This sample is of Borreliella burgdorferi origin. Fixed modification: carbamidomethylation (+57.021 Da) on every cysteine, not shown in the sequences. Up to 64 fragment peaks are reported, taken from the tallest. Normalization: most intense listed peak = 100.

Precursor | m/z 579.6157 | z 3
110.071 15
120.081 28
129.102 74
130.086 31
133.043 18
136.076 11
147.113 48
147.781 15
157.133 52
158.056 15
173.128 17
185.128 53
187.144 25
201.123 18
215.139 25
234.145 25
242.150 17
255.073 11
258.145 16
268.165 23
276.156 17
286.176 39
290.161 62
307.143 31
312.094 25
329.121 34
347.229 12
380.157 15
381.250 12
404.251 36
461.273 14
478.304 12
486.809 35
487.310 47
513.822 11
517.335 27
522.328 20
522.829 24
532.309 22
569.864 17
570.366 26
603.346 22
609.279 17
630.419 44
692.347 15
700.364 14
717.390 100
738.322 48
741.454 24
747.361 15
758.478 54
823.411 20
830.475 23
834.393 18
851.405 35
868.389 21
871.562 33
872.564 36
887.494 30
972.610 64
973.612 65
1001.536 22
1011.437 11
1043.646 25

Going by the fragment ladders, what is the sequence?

Precursor m/z 579.6157 at 3+ works out to 1735.825 Da neutral mass.

y series, C-terminal end first, starting from the mass of water plus a proton (19.018):
y1 147.113: +128.095 = K
y2 234.145: +87.032 = S
y3 347.229: +113.084 = L/I
y4 461.273: +114.044 = N
y5 532.309: +71.036 = A
y6 603.346: +71.037 = A
y7 717.390: +114.044 = N
y8 830.475: +113.085 = L/I
y9 887.494: +57.019 = G
y10 1001.536: +114.042 = N
Mass difference, last y ion to MH+: 735.30 = a stretch of undetermined residues

These steps get as far as {735.30}NGLNAANLSK, leaving the gaps open. Mass does not tell L from I, so L stands for either.

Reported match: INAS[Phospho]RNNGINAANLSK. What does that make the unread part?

735.30: INAS[Phospho]RN, 735.307 by calculation
Peptide mass: 1735.837 Da (calculated).

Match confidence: 0.95
Annotated peaks: {"147.113": "y1", "234.145": "y2", "347.229": "y3", "461.273": "y4", "532.309": "y5", "603.346": "y6", "717.390": "y7", "830.475": "y8", "887.494": "y9", "1001.536": "y10", "129.102": "y1-H2O", "130.086": "y1-NH3", "258.145": "y5-NH3++", "700.364": "y7-NH3"}